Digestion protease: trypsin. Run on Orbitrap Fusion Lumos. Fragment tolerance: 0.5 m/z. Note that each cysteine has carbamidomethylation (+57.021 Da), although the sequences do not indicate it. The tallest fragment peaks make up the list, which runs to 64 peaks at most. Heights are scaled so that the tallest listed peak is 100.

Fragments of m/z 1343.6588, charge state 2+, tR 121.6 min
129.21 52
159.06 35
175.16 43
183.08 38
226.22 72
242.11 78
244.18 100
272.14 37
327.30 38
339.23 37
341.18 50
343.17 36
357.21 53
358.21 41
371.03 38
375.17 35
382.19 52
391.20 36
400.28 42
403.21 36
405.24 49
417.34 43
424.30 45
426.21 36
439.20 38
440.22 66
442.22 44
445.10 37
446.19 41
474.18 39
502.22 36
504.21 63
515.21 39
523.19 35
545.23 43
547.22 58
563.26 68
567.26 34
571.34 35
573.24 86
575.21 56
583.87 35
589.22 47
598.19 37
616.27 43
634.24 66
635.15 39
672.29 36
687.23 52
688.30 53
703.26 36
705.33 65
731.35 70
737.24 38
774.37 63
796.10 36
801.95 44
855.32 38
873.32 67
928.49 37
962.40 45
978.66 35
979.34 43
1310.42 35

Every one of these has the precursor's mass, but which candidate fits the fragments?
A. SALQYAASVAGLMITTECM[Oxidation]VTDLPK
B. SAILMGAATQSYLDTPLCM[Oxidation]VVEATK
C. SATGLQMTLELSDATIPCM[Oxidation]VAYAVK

Result: A, SALQYAASVAGLMITTECM[Oxidation]VTDLPK.

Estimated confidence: 95%
Matched peaks: 357.21: y3, 573.24: y5, 672.29: y6, 979.34: y8, 1310.42: y11, 159.06: b2, 272.14: b3, 400.28: b4, 563.26: b5, 634.24: b6, 705.33: b7, 962.40: b10, 339.23: y3-H2O, 382.19: b4-H2O, 545.23: b5-H2O, 616.27: b6-H2O, 688.30: b7-NH3, 774.37: b8-H2O, 244.18: y2 or a3